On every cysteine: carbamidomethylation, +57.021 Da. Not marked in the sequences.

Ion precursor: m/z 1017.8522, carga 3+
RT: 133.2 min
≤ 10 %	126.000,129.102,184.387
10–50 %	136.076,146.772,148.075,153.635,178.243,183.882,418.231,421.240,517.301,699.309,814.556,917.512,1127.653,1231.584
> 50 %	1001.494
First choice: KYLGALAAEPIIASYCVTEPGAGSDVN[+0.9840]GVK (prob. 0.55)
Peak identities: 1001.49 [y11]; 1127.65 [b11]; 917.51 [b9]; 418.23 [y4]; 1231.58 [y13]; 136.08 [imm Y]; 517.30 [y5]; 129.10 [y1-H2O]

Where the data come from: Organism of origin: Caenorhabditis elegans. Experimental condition: material: whole body; genotype: wild type; treatment: Pseudomonas lurida MYb11; time: 12 h post L4 (young adult); medium: peptone-free medium plates. The protease here was trypsin. The measurements used Orbitrap Fusion Lumos as the mass spectrometer and HCD for fragmentation.